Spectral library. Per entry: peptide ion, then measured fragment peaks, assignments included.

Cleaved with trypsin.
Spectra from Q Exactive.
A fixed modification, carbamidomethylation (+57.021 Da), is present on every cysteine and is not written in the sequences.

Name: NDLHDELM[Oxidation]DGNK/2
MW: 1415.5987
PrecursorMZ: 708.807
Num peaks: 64
100.747 5
102.055 3 imm E
102.719 3
110.072 100 imm H
113.730 3
113.733 5
127.050 3
129.103 98 y1-H2O
130.087 21 y1-NH3
136.062 6
136.076 13
138.055 4
147.113 39 y1
148.551 3
152.057 7
184.072 6
202.083 17 a2
204.337 20
204.343 31
204.348 14
204.352 5
226.119 21
230.077 53 b2
234.124 6
234.707 3
244.129 4 y2-NH3
251.150 21 LH internal
253.093 23 HD internal
258.145 3
261.156 14 y2
283.140 5
318.177 38 y3
325.150 4 b3-H2O
343.161 24 b3
363.777 3
382.482 3
394.173 3
409.669 3
414.004 3
433.205 7 y4
435.199 5
446.582 3
452.226 4 a4
480.220 7 b4
495.219 5 LHDE internal
497.152 3
516.241 6 y5-CH4SO
580.240 4 y5
595.249 5 b5
629.325 3 y6-CH4SO
693.285 5
693.323 10 y6
724.288 18 b6
757.284 5
808.792 4
822.366 7 y7
837.373 13 b7
873.395 22 y8-CH4SO
937.393 29 y8
1010.455 15 y9-CH4SO
1035.442 5 b9-CH4SO
1074.450 5 y9
1075.454 5 y9 13C
1240.534 4
Match confidence: 0.99

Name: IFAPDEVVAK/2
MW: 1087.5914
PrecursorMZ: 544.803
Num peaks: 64
84.045 10 imm E-H2O
84.082 11 imm K-NH3
86.097 100 imm L/I
89.072 31
101.072 9
103.022 8
104.053 2
110.072 2
120.081 42 imm F
121.032 5
129.102 12 y1-H2O
129.412 2
130.086 6 y1-NH3
134.993 9
136.076 8
147.113 11 y1
153.004 21
155.082 2
155.118 10
166.050 7
169.134 2
171.113 2 VA internal
172.108 2
173.092 4
175.119 5
178.086 2
181.035 6
183.077 21
187.144 2
197.129 4
200.103 34
201.123 4 y2-NH3
203.122 7
204.499 13
204.508 3
210.025 4
218.150 5 y2
223.108 9
229.118 4 EV internal
233.165 38 a2
242.150 5
261.160 26 b2
304.342 4
317.218 7 y3
329.182 5
342.130 8 PDE internal
346.208 2
441.198 7 PDEV internal
459.293 4
484.241 2
512.235 5
518.267 2
540.267 4 PDEVV internal
659.408 2
660.357 3 y6
660.411 2
757.411 14 y7
774.438 4
775.438 8
803.425 2
828.446 11 y8
859.321 4
887.521 2
888.524 12
Match confidence: 0.99

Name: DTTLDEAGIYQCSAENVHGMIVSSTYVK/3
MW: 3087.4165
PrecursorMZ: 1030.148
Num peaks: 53
217.082 10 b2
228.601 9
242.150 9 AGI internal
245.077 15 DE internal
246.181 34 y2
258.908 10
267.915 8
276.991 7
282.108 52
288.802 8
292.130 10 YQ internal
300.119 100 b3-H2O
304.990 7
312.180 9
316.114 14 DEA internal
318.129 33 b3
330.166 18 TLD internal
351.202 8
365.621 9
373.135 15 DEAG internal
385.379 9
409.244 10 y3
413.204 17 b4-H2O
430.028 7
435.199 17
441.335 9
447.058 8
454.406 9
486.219 11
507.862 9
540.683 7
546.241 9 b5
580.239 32
654.160 8
675.282 8 b6
676.316 9
684.356 45 y6
728.309 10 b7-H2O
783.423 37 y7
803.342 9 b8
896.512 8 y8
928.797 8
1052.447 9
1084.571 62 y10
1206.742 11
1221.627 53 y11
1320.698 11 y12
1434.739 13 y13
1563.782 13 y14
2159.171 10
2718.965 11
2730.901 10
2907.686 11
Match confidence: 0.99

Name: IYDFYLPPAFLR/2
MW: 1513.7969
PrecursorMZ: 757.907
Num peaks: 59
105.952 2
113.165 2
113.734 3
113.736 4
117.303 3
118.199 2
119.050 3
120.081 42 imm F
120.589 3
128.788 2
130.065 4
136.076 55 imm Y
137.273 3
143.006 2
145.749 3
147.395 3
148.538 2
150.421 3
159.092 18
166.086 3
175.119 16 y1
188.071 10
205.097 4
228.135 4
235.108 3 DF-CO internal
249.160 39 a2
263.103 4 DF internal
277.155 16 b2
279.048 3
279.098 6 YD internal
283.144 4 FY-CO internal
304.328 6
311.139 12 FY internal
352.165 5
392.182 29 b3
424.224 4 FYL internal
426.166 25 YDF internal
427.684 3
476.754 2
494.228 4
500.653 3
511.255 3 a4
522.779 3
539.250 10 b4
544.313 4
589.230 5 YDFY internal
603.361 5 y5
640.381 3
683.387 14 y6-NH3
700.381 5
700.414 100 y6
702.313 3 b5
813.498 37 y7
976.562 25 y8
1097.957 3
1121.106 3
1123.631 19 y9
1238.656 15 y10
1385.157 3
Match confidence: 0.99

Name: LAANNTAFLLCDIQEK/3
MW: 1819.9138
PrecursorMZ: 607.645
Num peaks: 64
129.100 8
129.102 100 y1-H2O
129.417 9
130.086 13 y1-NH3
131.118 25
133.043 8 imm C(cam)
136.076 66
147.113 15 y1
157.134 9 a2
159.092 27
172.302 9
175.119 32
183.113 10
183.323 7
185.129 24 b2
187.144 64
193.520 7
199.181 7
200.139 9
201.123 10
215.139 69
221.085 8
228.134 13
229.119 8
233.165 9
239.095 10
240.651 8
242.149 8
258.145 26 y2-H2O
261.160 7
263.102 10
270.181 8
276.065 9
276.155 10 y2
280.130 15
286.140 9
328.222 10
369.225 24
386.203 7 y3-H2O
387.187 10 y3-NH3
389.147 10 LCD internal
395.327 7
404.213 10 y3
459.224 7
465.941 8
508.537 7
516.241 7
517.298 13 y4
550.710 7
632.326 10 y5
664.877 9
712.392 13
734.434 8
758.419 7
792.357 49 y6
859.459 34
905.437 16 y7
930.496 15
942.538 32
1006.600 7
1086.241 8
1206.392 7
1684.913 7
1734.656 8
Match confidence: 0.99

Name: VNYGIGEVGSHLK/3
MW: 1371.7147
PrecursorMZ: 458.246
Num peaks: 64
102.055 28 imm E
110.072 21 imm H
117.103 6
120.081 10
127.087 13
129.102 13 y1-H2O
130.086 12 y1-NH3
136.076 98 imm Y
141.066 9
143.118 61 GI-CO internal
147.113 19 y1
159.077 14 GE-CO internal
169.097 42
170.045 6
171.113 22 GI internal
183.113 8
186.124 19 a2
187.072 38 GE internal
193.097 6 YG-CO internal
197.092 40 b2-NH3
200.139 18
203.960 16
214.119 70 b2
221.092 24 YG internal
225.098 6 SH internal
228.135 20 GIG internal
231.170 5
233.092 13
246.098 5
250.119 48 NY-CO internal
251.150 16 HL internal
260.197 12 y2
261.087 9
264.109 7 GSH-H2O internal
278.114 37 NY internal
282.120 33 GSH internal
300.155 6 IGE internal
318.108 7
332.160 6
335.135 33 NYG internal
344.161 6
363.129 5
367.208 7
375.130 7
381.188 9 VGSH internal
389.182 8
395.203 19 GSHL internal
397.256 19 y3
417.177 12 b4-NH3
434.203 9 b4
484.288 14 y4
494.272 14
523.299 9 y5-H2O
541.310 93 y5
567.252 10
640.378 49 y6
652.341 8
680.337 15
769.420 14 y7
808.432 12 y8-H2O
826.442 100 y8
836.425 5
939.528 11 y9
996.547 31 y10
Match confidence: 0.99